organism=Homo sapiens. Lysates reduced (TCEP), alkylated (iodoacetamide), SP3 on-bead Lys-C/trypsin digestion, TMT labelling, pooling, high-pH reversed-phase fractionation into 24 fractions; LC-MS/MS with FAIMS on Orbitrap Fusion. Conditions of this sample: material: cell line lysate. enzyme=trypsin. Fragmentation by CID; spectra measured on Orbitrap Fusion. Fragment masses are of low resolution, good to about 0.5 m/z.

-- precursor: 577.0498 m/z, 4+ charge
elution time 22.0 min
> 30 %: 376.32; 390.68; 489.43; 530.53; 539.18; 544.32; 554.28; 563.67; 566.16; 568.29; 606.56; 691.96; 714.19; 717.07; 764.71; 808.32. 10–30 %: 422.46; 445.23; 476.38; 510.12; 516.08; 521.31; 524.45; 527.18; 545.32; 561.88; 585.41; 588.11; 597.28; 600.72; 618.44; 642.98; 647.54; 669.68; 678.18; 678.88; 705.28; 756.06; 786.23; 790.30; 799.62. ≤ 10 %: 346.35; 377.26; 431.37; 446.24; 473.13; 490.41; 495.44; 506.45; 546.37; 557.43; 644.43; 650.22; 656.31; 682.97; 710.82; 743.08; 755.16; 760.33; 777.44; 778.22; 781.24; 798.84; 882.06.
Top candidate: [TMT6plex]-SQVFSTAADGQTQVEIK[TMT6plex] plus a calcium ion in place of two protons (+37.947 Da), site not determined
Confidence: 0.90
Precursor neutral mass: 2304.170 Da
What each peak is: y(1) = 376.32 | y(2) = 489.43 | y(3) = 618.44 | y(8)^2+ = 566.16 | y(9)^2+ = 642.98 | y(11)^2+ = 714.19 | y(12)^2+ = 764.71 | y(13)^2+ = 808.32 | b(2) = 445.23 | b(3) = 544.32 | y(1) isotope = 377.26 | b(2) isotope = 446.24 | y(2) isotope = 490.41 | b(3) isotope = 545.32